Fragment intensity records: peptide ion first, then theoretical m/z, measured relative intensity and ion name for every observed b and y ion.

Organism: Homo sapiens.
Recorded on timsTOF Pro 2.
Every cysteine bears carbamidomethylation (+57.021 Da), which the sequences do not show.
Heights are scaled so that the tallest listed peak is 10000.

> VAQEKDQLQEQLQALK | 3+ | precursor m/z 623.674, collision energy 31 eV
260.197; 4495 <y2>
400.201; 3235 <b7^2>
459.293; 7100 <y4>
479.272; 9746 <y8^2>
520.772; 6597 <b9^2>
572.377; 4917 <y5>
585.293; 5923 <b10^2>
671.336; 10000 <b6>
700.435; 5713 <y6>
705.865; 5254 <b12^2>
721.404; 5674 <y12^2>
785.925; 7100 <y13^2>
799.394; 6304 <b7>
829.478; 7227 <y7>
849.955; 5044 <y14^2>
885.473; 6050 <y15^2>
912.479; 4539 <b8>
957.536; 4453 <y8>
1040.537; 6934 <b9>
1070.620; 3740 <y9>
1313.706; 3110 <y11>

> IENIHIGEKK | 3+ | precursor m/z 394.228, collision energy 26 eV
275.208; 6006 <y2>
404.250; 4919 <y3>
461.272; 10000 <y4>
470.261; 6646 <b4>
574.356; 4600 <y5>
607.320; 3481 <b5>
720.404; 4983 <b6>

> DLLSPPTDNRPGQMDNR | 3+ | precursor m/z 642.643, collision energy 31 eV
342.202; 9844 <b3>
544.257; 6104 <y9^2>
601.770; 5435 <y10^2>
652.294; 5229 <y11^2>
700.820; 8306 <y12^2>
749.347; 8462 <y13^2>
792.863; 10000 <y14^2>
849.405; 8101 <y15^2>

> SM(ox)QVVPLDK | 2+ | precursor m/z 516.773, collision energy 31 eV
235.075; 2849 <b2>
363.133; 2089 <b3>
375.224; 5454 <y3>
462.202; 3760 <b4>
472.277; 10000 <y4>
571.345; 4226 <y5>
670.413; 6509 <y6>
798.472; 2285 <y7>
886.434; 2925 <b8>

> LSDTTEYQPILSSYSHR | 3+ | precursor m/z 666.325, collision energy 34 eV
312.178; 1086 <y2>
316.150; 834 <b3>
399.210; 1428 <y3>
417.198; 860 <b4>
425.214; 646 <y7^2>
481.756; 1512 <y8^2>
518.246; 1066 <b5>
530.283; 4209 <y9^2>
562.273; 1803 <y4>
594.312; 672 <y10^2>
647.288; 2372 <b6>
649.305; 4429 <y5>
675.844; 886 <y11^2>
736.337; 7964 <y6>
740.365; 976 <y12^2>
790.889; 1940 <y13^2>
810.352; 1299 <b7>
841.413; 1591 <y14^2>
849.421; 10000 <y7>
898.926; 2482 <y15^2>
938.410; 2379 <b8>
942.442; 1312 <y16^2>
962.505; 356 <y8>
1035.463; 582 <b9>
1059.558; 6865 <y9>
1148.547; 608 <b10>
1187.617; 653 <y10>
1350.680; 970 <y11>

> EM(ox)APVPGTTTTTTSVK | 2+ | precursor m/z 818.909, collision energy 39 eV
277.085; 8672 <b2>
544.244; 1888 <b5>
636.356; 769 <y6>
1093.574; 10000 <y11>
1289.695; 5034 <y13>

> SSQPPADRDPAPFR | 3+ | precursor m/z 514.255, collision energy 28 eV
322.187; 2629 <y2>
419.240; 2983 <y3>
522.765; 3394 <y9^2>
571.291; 3074 <y10^2>
587.330; 2593 <y5>
619.817; 10000 <y11^2>
683.823; 2416 <b13^2>
683.847; 2131 <y12^2>
702.357; 2345 <y6>
727.363; 2397 <y13^2>
858.458; 2167 <y7>

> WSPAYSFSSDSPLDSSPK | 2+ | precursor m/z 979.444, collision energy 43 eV
442.208; 6626 <b4>
533.257; 4968 <y5>
605.272; 10000 <b5>
646.341; 7388 <y6>
692.304; 4968 <b6>
743.393; 8853 <y7>
830.425; 5986 <y8>
839.372; 6499 <b7>
945.452; 9365 <y9>
1013.436; 4458 <b9>
1032.484; 3884 <y10>
1119.516; 7451 <y11>
1128.463; 7769 <b10>
1266.585; 6367 <y12>
1353.617; 7134 <y13>

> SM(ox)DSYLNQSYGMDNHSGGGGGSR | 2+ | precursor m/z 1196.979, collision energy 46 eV
350.102; 7354 <b3>
600.197; 1653 <b5>
634.290; 6528 <y8>
1042.415; 10000 <b9>
1131.460; 9668 <y12>
1188.481; 826 <y13>

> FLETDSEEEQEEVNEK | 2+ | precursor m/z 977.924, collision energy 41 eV
261.160; 5420 <b2>
390.198; 7104 <y3>
489.267; 10000 <y4>
822.352; 3894 <b7>
951.394; 5630 <b8>
1133.496; 2158 <y9>